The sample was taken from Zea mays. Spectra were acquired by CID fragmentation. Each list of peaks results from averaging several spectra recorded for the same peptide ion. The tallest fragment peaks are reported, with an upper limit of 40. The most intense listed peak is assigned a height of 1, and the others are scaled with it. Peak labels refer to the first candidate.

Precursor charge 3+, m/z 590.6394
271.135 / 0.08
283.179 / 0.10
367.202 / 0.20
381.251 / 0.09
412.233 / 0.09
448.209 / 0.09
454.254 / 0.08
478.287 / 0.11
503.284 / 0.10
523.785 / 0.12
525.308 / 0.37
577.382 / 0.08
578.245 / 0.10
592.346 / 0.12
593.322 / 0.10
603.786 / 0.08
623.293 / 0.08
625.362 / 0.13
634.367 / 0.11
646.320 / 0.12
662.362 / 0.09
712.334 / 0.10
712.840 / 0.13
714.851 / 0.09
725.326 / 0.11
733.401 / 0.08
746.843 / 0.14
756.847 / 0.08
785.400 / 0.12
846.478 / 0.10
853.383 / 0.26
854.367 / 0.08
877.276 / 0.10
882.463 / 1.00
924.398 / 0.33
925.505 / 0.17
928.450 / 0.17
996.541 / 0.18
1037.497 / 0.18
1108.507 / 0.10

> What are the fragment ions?
367.202 b7^2 | 412.233 b4 | 523.785 b10^2 | 525.308 b5 | 623.293 y11^2 | 634.367 a6 | 646.320 b12-NH3^2 | 662.362 b6 | 712.334 b13^2 | 712.840 b13^2 iso1 | 733.401 b7 | 746.843 b14-H2O^2 | 846.478 b8 | 853.383 y7 | 924.398 y8 | 1037.497 y9 | 1108.507 y10

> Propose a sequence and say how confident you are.
RTPGLHALAEMMDSIK, high, 99%

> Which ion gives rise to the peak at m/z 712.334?
The ion at m/z 712.334 is b13^2, corresponding to the first 13 residues (RTPGLHALAEMMD), charge 2+.

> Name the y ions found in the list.
y7, y8, y9, y10 and y11.